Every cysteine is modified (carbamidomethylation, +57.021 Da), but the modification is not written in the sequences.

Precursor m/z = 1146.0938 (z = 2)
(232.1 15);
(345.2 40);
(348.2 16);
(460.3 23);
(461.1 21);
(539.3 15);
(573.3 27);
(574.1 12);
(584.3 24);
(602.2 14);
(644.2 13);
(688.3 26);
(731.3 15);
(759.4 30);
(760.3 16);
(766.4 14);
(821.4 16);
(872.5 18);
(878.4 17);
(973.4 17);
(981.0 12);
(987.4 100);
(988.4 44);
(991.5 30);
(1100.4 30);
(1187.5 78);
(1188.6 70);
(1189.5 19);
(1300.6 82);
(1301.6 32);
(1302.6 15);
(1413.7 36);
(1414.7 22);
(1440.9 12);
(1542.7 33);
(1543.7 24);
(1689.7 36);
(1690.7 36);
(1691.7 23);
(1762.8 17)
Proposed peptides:
#1 GLDSGTAFEILSIDIADIDIGR	99%
Calculated monoisotopic mass: 2290.1693 Da; Backbone bonds with an ion: 14 of 21; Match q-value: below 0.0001; Residues the ladder does not order: G1-A7, G21-R22
Explained peaks: 232.1 = y2 | 345.2 = y3 | 460.3 = y4 | 573.3 = y5 | 574.1 = y5+i | 584.3 = b7-H2O | 602.2 = b7 | 688.3 = y6 | 731.3 = b8-H2O | 759.4 = y7 | 760.3 = y7+i | 872.5 = y8 | 878.4 = b9 | 973.4 = b10-H2O | 987.4 = y9 | 988.4 = y9+i | 991.5 = b10 | 1100.4 = y10 | 1187.5 = y11 | 1188.6 = y11+i | 1300.6 = y12 | 1301.6 = y12+i | 1413.7 = y13 | 1414.7 = y13+i | 1542.7 = y14 | 1543.7 = y14+i | 1689.7 = y15 | 1690.7 = y15+i

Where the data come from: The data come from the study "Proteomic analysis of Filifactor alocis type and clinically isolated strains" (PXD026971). Derived from Filifactor alocis. Recorded for this sample: material: cells; medium: fastidious anaerobe agar; time: 3 days; extract: tryptic digest (PreOmics iST). The protein sample was treated with trypsin for digestion. The instrument in this experiment was Orbitrap Fusion; ions were fragmented by HCD. Low-resolution MS/MS; allow 0.5 m/z on fragment masses.